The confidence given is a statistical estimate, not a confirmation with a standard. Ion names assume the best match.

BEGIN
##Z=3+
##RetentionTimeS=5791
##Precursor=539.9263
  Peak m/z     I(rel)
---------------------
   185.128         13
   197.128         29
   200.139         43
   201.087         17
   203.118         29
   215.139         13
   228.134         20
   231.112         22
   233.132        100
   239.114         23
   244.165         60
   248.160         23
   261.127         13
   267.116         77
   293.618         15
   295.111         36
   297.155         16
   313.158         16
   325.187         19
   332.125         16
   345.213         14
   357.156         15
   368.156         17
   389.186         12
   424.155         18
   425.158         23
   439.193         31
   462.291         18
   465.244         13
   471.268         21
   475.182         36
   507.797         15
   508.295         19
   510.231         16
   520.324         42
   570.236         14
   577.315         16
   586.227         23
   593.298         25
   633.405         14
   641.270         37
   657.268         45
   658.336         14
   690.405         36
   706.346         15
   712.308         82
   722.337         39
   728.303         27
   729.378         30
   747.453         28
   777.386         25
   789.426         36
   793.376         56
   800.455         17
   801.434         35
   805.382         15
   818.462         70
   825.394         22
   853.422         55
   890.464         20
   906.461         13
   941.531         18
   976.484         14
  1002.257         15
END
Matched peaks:
b2 239.114
y2 244.165
y5++ 297.155
int(EAM) 332.125
y3 345.213
b3 368.156
b4 439.193
b5 570.236
y5 593.298
b6 641.270
y6-CH4SO 658.336
b7 712.308
y6 722.337
y7-CH4SO 729.378
y7 793.376
b8 825.394
y8 906.461
Likeliest peptide: THEAMAALAETM(+15.99)TPK (0.99)
Mods: oxidation on M12 | Molecular formula: C67H112N18O24S2 | Share of listed intensity explained: 29% | Backbone bonds with an ion: 11 of 14 | From protein: Adenylylsulfate reductase, alpha subunit (apsA, Q8KE27) | Position in protein: 354-368 | Organism: Chlorobaculum tepidum | Observed mass: 1616.757 Da | Stretches of unproven order: T1-H2, T11-M12, P14-K15

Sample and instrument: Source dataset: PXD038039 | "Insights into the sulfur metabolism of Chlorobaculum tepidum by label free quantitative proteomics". The sample was taken from Chlorobaculum tepidum TLS. The sample: material: whole cell lysate; time: 40 hours post incubation. Digested with trypsin. Acquired with HCD fragmentation.